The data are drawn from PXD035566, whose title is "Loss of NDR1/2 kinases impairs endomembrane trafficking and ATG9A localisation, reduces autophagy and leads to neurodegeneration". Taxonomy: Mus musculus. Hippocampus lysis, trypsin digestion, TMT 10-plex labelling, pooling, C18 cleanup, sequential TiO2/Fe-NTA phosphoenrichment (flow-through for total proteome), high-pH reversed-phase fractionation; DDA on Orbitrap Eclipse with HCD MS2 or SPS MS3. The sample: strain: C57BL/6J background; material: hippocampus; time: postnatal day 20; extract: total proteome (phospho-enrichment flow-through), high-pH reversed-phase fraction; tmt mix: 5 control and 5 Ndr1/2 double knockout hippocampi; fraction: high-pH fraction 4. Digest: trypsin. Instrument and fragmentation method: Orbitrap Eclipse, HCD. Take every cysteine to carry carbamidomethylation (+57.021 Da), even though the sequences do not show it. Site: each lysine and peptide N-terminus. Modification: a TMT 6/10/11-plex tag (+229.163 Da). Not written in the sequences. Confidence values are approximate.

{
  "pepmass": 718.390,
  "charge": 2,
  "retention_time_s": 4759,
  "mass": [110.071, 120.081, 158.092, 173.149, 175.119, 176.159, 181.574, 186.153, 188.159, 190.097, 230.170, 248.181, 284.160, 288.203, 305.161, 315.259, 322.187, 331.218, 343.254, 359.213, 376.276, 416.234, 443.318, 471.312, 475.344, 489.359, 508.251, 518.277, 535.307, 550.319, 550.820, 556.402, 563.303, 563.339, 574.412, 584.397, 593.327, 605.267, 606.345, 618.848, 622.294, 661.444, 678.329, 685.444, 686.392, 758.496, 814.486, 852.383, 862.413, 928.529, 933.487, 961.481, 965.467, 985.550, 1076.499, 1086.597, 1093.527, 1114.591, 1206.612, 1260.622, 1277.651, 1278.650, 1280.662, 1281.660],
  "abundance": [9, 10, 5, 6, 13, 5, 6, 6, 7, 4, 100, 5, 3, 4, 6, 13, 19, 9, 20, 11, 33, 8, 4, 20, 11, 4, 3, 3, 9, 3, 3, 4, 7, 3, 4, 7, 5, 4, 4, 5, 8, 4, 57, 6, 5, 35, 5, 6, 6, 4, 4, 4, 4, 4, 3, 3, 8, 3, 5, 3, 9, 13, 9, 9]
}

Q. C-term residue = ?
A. The residue is arginine (R).

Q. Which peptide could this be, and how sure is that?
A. LQITENGEFR
Estimated confidence: 0.99
Could also be: n/a

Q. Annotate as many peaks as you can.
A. 175.119 [y1+]; 322.187 [y2+]; 508.251 [y4+]; 622.294 [y5+]; 852.383 [y7+]; 965.467 [y8+]; 1093.527 [y9+]; 343.254 [b1+]; 471.312 [b2+]; 584.397 [b3+]; 685.444 [b4+]; 814.486 [b5+]; 928.529 [b6+]; 985.550 [b7+]; 1114.591 [b8+]; 158.092 [y1-NH3+]; 305.161 [y2-NH3+]; 605.267 [y5-NH3+]; 1076.499 [y9-NH3+]; 315.259 [a1+]; 443.318 [a2+]; 556.402 [a3+]; 1086.597 [a8+]; 120.081 [imm(F)]; 230.170 [cleaved tag]
Further peaks fit a co-eluting peptide: EGFDPSVVK [z=2] - 376.276 [y1+]; 416.234 [b2+]; 475.344 [y2+]; 563.303 [b3+]; 574.412 [y3+]; 661.444 [y4+]; 678.329 [b4+]; 758.496 [y5+]; 862.413 [b6+]; 961.481 [b7+]